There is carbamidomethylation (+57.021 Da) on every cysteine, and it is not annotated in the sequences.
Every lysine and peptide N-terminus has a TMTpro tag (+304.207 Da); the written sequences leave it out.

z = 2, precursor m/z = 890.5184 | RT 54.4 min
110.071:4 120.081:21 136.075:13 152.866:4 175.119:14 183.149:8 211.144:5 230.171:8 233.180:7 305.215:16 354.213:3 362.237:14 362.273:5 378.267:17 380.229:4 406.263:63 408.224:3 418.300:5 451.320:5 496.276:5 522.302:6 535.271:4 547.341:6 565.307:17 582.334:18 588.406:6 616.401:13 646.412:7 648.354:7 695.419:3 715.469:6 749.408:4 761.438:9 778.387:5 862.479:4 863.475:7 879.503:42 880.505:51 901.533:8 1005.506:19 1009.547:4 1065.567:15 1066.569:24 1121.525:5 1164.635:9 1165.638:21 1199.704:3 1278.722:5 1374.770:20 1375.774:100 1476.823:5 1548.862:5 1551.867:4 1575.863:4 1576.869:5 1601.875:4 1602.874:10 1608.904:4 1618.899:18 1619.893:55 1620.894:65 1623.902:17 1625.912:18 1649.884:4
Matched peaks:
175.119  y1 +R
582.334  y6
695.419  y7 +I
879.503  y9 +PS
1065.567  y11 +GQ[+0.9840]
1164.635  y12 +V
1374.770  y14 +PI
406.263  b1 +T
616.401  b3 +PI
715.469  b4 +V
901.533  b6 +GQ[+0.9840]
354.213  y3-NH3
565.307  y6-NH3
862.479  y9-NH3
1278.722  b10-NH3
378.267  a1
588.406  a3
408.224  internal PGGPV
496.276  internal PIVGQ[+0.9840]
305.215  cleaved tag
Proposed peptide: TPIVGQ[+0.9840]PSIPGGPVR
Probability correct: 0.98
Alternatives: -
Modifications: deamidation on Q6
Molecular formula: C74[13C]7H135N19[15N]2O23
Calculated monoisotopic mass: 1779.0215 Da
Explained intensity: 32%
Backbone bonds with an ion: 7 of 14
From protein: Alpha-2-HS-glycoprotein (AHSG, P12763)
Species: Bos taurus
Observed mass: 1779.022 Da
Stretches of unproven order: P2-I3, G5-Q6, P7-S8, P10-V14

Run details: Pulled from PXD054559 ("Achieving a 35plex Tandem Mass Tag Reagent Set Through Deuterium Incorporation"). Sampled organism(s): Homo sapiens. The sample: material: cells. Proteins were proteolysed with trypsin. The technique used to fragment the peptides was HCD.